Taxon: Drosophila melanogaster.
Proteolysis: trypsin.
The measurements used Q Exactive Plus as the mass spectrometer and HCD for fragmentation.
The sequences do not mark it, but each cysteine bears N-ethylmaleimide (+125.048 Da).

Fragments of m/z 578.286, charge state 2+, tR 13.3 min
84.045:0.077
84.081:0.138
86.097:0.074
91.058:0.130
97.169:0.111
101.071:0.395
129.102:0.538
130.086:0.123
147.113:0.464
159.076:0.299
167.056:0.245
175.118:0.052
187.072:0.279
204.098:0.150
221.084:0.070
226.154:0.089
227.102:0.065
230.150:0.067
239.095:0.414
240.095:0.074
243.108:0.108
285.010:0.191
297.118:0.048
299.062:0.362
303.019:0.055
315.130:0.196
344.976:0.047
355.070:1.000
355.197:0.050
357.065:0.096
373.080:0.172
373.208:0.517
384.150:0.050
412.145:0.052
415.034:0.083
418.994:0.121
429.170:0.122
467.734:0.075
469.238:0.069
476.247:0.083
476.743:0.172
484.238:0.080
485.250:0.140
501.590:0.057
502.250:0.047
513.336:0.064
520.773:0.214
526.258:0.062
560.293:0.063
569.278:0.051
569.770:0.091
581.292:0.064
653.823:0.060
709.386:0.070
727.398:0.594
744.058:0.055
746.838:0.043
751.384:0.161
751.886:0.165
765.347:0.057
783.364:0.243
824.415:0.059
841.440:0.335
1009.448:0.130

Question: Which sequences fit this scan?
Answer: DAQNPKEPEK
Probability: 99%

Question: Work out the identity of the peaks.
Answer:
* 147.113 = y_1
* 373.208 = y_3
* 502.250 = y_4
* 727.398 = y_6
* 841.440 = y_7
* 485.250 = y_8++
* 520.773 = y_9++
* 187.072 = b_2
* 315.130 = b_3
* 429.170 = b_4
* 783.364 = b_7
* 1009.448 = b_9
* 129.102 = y_1-H2O
* 130.086 = y_1-NH3
* 355.197 = y_3-H2O
* 484.238 = y_4-H2O
* 709.386 = y_6-H2O
* 824.415 = y_7-NH3
* 476.247 = y_8-H2O++
* 476.743 = y_8-NH3++
* 297.118 = b_3-H2O
* 412.145 = b_4-NH3
* 765.347 = b_7-H2O
* 159.076 = a_2
* 569.278 = precursor-H2O++
* 569.770 = precursor-NH3++
* 226.154 = internal PK
* 227.102 = internal EP
* 243.108 = internal QN
* 469.238 = internal NPKE
* 581.292 = internal PKEPE
* 84.045 = Imm-E-H2O
* 84.081 = Imm-K-NH3
* 101.071 = Imm-Q